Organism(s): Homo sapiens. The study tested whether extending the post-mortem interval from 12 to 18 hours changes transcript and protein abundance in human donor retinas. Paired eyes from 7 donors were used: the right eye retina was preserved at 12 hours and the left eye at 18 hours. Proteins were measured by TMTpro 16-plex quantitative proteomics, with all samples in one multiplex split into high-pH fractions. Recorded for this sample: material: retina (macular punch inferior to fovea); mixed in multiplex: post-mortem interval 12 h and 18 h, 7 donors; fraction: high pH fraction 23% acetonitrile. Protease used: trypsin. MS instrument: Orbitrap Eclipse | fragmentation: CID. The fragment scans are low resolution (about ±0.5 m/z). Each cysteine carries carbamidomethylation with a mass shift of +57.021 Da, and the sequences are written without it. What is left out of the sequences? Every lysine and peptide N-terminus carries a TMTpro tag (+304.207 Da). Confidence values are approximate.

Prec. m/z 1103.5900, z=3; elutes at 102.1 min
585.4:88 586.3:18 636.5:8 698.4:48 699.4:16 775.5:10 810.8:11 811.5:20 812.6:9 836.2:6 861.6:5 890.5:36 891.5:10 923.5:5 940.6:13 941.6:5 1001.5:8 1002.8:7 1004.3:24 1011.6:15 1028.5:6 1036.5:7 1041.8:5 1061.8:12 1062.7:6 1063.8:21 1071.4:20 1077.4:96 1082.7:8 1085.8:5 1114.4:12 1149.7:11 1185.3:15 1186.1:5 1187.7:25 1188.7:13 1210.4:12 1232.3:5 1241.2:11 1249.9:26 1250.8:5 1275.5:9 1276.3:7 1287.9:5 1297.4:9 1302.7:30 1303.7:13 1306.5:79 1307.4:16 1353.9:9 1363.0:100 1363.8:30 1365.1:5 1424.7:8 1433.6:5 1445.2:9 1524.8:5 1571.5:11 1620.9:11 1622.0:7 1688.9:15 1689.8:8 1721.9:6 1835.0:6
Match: GLTQADPSLDPTSTPVDNLAAEILPAELR
Match confidence: 90%
Formula: C138[13C]7H239N35[15N]2O50
Precursor mass error: +0.3 ppm
Intensity explained: 66%
Cleavages seen: 13 of 28
Source protein: Protein Hook homolog 2 (HOOK2, Q96ED9)
Neutral mass: 3307.748 Da
Stretches of unproven order: G1-A5, P7-L9, P11-S13, P15-V16, D17-L19, P25-R29
Fragment assignments: y5 at 585.4, y5 13C at 586.3, y6 at 698.4, y6 13C at 699.4, b5 at 775.5, y16++ at 861.6, b6 at 890.5, b6 13C at 891.5, y8-NH3 at 923.5, y8 at 940.6, y8 13C at 941.6, y19++ at 1004.3, y9 at 1011.6, y20++ at 1061.8, y10 at 1082.7, b19++ at 1114.4, b20++ at 1149.7, b21++ at 1185.3, b9 at 1187.7, b9 13C at 1188.7, y23++ at 1210.4, b22++ at 1249.9, b23-H2O++ at 1297.4, b10 at 1302.7, b10 13C at 1303.7, b23++ at 1306.5, b24-H2O++ at 1353.9, b24++ at 1363.0, y13 at 1424.7, y15 at 1620.9, y15 13C at 1622.0, b14 at 1688.9, b14 13C at 1689.8, y16 at 1721.9